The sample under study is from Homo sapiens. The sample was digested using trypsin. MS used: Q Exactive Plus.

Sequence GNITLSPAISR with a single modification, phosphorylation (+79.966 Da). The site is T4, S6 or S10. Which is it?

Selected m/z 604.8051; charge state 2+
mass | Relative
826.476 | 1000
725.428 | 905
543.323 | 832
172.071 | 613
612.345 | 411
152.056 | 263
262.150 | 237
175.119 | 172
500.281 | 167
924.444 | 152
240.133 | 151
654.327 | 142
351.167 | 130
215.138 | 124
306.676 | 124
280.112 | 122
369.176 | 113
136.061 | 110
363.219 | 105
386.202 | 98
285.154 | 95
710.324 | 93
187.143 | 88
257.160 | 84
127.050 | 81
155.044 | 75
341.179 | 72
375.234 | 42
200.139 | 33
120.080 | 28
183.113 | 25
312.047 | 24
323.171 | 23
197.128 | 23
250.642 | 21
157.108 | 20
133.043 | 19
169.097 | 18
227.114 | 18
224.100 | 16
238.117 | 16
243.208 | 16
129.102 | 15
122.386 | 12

Result: site S6, GNITLS[Phospho]PAISR. Localization to S6 is in line with b4+ at 386.202 and y6+ at 710.324; localization to T4 is not. Fits S6, not S10: y2+ at 262.150, y3+ at 375.234 and y5+ at 543.323.

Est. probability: 0.99
What each peak is:
mz,ion
155.044,b2-NH3+
157.108,y1-H2O+
169.097,int(PA)
172.071,b2+
175.119,y1+
187.143,int(IT-CO)
197.128,int(IT-H2O)
215.138,int(IT)
257.160,a3+
262.150,y2+
285.154,b3+
306.676,y6-H3PO4++
363.219,y7-H3PO4++
369.176,b4-NH3+
375.234,y3+
386.202,b4+
543.323,y5+
612.345,y6-H3PO4+
710.324,y6+
725.428,y7-H3PO4+
826.476,y8-H3PO4+
924.444,y8+